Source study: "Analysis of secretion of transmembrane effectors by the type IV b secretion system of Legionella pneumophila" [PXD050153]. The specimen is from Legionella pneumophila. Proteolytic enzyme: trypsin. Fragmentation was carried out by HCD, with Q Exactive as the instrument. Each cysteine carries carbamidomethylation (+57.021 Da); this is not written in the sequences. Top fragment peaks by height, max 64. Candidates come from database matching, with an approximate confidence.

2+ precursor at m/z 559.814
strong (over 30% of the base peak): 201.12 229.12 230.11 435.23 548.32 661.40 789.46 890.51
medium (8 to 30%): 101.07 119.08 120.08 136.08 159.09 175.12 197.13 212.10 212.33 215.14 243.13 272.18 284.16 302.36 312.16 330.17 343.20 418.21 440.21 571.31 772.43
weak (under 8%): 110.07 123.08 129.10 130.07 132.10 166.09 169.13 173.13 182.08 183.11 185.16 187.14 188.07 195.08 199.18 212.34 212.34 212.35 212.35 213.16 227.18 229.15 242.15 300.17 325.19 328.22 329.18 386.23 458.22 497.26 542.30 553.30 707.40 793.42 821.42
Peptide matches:
#1 DLTQLLPYR (0.99)
Modified residues: none | Formula: C51H83N13O15 | Matched intensity: 74% | Bonds covered: 6 of 8 | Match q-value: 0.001 | Protein match: UPF0761 membrane protein lpg0643 (lpg0643, Q5ZXT8) | Position in protein: 355-363 | Species: Legionella pneumophila | Order not shown by the fragments: D1-L2, P7-Y8
Peak assignments:
y1	175.12
y3	435.23
y4	548.32
y5	661.40
y6	789.46
y7	890.51
b2	229.12
b3	330.17
b4	458.22
b5	571.31
y3-NH3	418.21
y6-NH3	772.43
b3-H2O	312.16
b4-H2O	440.21
b5-H2O	553.30
a2	201.12
LT-CO internal	187.14
LT-H2O internal	197.13
LL-CO internal	199.18
TQ-H2O internal	212.10
LT internal	215.14
LL internal	227.18
TQ internal	230.11
QL internal	242.15
LTQ-H2O internal	325.19
LTQ internal	343.20
imm Q	101.07
imm Y	136.08